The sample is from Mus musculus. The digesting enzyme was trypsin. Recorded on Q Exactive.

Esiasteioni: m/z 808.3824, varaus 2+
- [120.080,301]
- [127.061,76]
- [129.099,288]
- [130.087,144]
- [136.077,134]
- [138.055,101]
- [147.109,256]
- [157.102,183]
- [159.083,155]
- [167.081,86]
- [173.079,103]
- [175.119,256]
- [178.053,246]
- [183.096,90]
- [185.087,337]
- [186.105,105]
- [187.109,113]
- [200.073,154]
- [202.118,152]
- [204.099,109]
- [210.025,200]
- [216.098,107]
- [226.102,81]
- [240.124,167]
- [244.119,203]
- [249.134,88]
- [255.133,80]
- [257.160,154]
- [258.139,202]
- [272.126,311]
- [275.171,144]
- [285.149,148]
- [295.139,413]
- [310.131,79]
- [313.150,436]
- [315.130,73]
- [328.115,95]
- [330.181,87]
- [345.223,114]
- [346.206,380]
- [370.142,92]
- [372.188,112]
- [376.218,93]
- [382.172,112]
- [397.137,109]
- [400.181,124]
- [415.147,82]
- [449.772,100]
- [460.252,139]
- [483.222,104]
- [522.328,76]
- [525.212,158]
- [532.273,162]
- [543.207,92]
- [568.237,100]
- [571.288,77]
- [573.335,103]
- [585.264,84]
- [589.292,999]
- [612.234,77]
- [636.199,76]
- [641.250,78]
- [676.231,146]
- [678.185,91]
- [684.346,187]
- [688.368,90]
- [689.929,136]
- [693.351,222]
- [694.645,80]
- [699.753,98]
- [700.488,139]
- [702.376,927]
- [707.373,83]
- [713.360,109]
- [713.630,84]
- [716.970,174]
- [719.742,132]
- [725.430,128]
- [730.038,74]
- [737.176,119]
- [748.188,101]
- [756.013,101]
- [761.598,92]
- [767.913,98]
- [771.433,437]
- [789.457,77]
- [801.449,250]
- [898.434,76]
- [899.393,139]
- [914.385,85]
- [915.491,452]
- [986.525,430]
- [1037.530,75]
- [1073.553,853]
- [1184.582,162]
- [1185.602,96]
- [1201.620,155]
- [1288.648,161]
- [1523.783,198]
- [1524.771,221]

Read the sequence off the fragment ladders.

The 2+ precursor at m/z 808.3824 corresponds to a neutral mass of 1614.750 Da.

y ladder from the C-terminus, baseline water + proton = 19.018:
y2 275.171: +256.153 = a gap that could be K + Q
y3 346.206: +71.035 = A
y4 532.273: +186.067 = E(+57.02)
y5 589.292: +57.019 = G
y6 702.376: +113.084 = L/I
y7 801.449: +99.073 = V
y8 915.491: +114.042 = N
y9 986.525: +71.034 = A
y10 1073.553: +87.028 = S
y11 1201.620: +128.067 = Q
y12 1288.648: +87.028 = S
Subtracting the last y ion from MH+: 327.11 = residues not identified by this step

b ladder as read from the N-terminus, with a proton (1.007) as the base:
b(n) 328.115: +327.108 = residues not identified by this step
b(n) 415.147: +87.032 = S
b(n) 543.207: +128.060 = Q
b(n) 914.385: +371.178 = residues not identified by this step

Reading, N- to C-terminus: [327.108 Da]SQSANVLGE[Carbamidomethyl]A[256.153 Da] (unresolved stretches are given as masses). L is written for L/I.

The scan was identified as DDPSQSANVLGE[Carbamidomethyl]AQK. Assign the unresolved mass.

327.108 Da is DDP, whose residues add up to 327.107.
256.153 Da is QK, whose residues add up to 256.154.
Peptide mass: 1614.749 Da (calculated).

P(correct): 0.90
Peak assignments:
130.087 → y1-NH3
257.160 → y2-H2O
275.171 → y2
295.139 → PSQ-H2O internal
313.150 → PSQ internal
315.130 → GE[Carbamidomethyl]A internal
328.115 → b3
346.206 → y3
372.188 → SANV internal
397.137 → b4-H2O
400.181 → PSQS internal
415.147 → b4
532.273 → y4
543.207 → b5
571.288 → y5-H2O
585.264 → PSQSAN internal
589.292 → y5
612.234 → b6-H2O
684.346 → y13-H2O++
693.351 → y13++
702.376 → y6
801.449 → y7
914.385 → b9
915.491 → y8
986.525 → y9
1073.553 → y10
1184.582 → y11-NH3
1201.620 → y11
1288.648 → y12